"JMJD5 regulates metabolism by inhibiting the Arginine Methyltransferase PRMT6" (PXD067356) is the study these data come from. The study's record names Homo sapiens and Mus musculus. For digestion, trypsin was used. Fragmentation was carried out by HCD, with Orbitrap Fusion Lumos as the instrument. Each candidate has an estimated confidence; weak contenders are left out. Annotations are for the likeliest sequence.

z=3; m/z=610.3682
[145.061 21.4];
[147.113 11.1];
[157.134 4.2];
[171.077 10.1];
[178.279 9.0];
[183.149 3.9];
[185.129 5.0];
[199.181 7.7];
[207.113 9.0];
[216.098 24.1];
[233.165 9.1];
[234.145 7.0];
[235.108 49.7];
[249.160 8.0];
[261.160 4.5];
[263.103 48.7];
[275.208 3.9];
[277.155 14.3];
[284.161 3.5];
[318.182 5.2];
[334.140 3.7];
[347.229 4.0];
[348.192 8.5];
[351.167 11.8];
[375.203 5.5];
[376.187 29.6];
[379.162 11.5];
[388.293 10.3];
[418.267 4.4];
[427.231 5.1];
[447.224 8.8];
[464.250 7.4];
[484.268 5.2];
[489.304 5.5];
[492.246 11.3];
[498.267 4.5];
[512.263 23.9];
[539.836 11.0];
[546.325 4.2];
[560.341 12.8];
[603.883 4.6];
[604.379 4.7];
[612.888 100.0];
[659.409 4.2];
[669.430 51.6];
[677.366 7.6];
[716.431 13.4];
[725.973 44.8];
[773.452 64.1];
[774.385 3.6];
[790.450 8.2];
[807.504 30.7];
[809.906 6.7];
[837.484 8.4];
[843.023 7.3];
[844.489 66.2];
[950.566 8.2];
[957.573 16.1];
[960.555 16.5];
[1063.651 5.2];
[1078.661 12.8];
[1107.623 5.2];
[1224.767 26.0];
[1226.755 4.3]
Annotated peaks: 147.113 y1 +K, 275.208 y2 +K, 388.293 y3 +L, 1224.767 y10, 612.888 y10(2+), 669.430 y11(2+) +I, 725.973 y12(2+) +L, 807.504 y13(2+) +Y, 843.023 y14(2+) +A, 145.061 b2 +SG, 216.098 b3 +A, 379.162 b4 +Y, 492.246 b5 +L, 603.883 y10-H2O(2+), 604.379 y10-NH3(2+), 351.167 a4, 464.250 a5, 348.192 internal AYL
Best match: SGAYLIPLLERLDLKK
Reliability: confident
Close rivals: none
PTMs: none
Chemical formula: C85H145N21O23
Precursor mass error: +0.3 ppm
Cleavages seen: 8 of 15
Residues the ladder does not order: S1-G2, P7-D13
Likely co-fragmented peptide: DFLAGGVAAAISK (2+, m/z 610.34): 234.145 y2, 263.103 b2, 347.229 y3, 376.187 b3, 418.267 y4, 447.224 b4, 489.304 y5, 560.341 y6, 659.409 y7, 716.431 y8, 773.452 y9, 844.489 y10, 957.573 y11